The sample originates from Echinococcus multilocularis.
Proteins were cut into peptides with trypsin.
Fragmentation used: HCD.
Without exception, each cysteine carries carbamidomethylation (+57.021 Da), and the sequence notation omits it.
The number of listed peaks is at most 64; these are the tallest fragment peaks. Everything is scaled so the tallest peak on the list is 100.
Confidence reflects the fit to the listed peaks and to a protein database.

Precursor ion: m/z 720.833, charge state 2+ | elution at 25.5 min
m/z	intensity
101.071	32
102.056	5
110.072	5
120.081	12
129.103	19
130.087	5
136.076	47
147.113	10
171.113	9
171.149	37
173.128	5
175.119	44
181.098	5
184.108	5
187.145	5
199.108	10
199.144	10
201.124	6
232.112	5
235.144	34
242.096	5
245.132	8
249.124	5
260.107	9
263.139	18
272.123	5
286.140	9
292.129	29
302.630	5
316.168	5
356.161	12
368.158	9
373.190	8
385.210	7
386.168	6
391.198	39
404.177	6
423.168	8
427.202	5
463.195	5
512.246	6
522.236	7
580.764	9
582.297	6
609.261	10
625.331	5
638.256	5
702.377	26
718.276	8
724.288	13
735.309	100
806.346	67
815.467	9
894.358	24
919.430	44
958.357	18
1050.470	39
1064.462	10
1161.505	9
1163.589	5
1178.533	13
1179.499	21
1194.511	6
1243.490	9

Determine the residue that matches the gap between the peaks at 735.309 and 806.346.
The gap amounts to 71.037; the matching residue is alanine (A) at residue mass 71.037.

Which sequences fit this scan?
VYQMLAPCSTDR
Confidence: confident

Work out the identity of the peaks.
* 101.071 = Imm-Q
* 136.076 = Imm-Y
* 175.119 = y1
* 232.112 = int(QM-28)
* 235.144 = a2
* 245.132 = b2-18
* 260.107 = int(QM)
* 263.139 = b2
* 292.129 = int(YQ)
* 316.168 = int(MLA)
* 368.158 = y6^2
* 373.190 = b3-18
* 391.198 = b3
* 423.168 = int(YQM)
* 522.236 = b4
* 580.764 = y10-18^2
* 638.256 = y5
* 718.276 = y6-17
* 735.309 = y6
* 806.346 = y7
* 919.430 = y8
* 1050.470 = b9
* 1161.505 = y10-17
* 1178.533 = y10

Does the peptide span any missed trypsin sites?
No missed sites.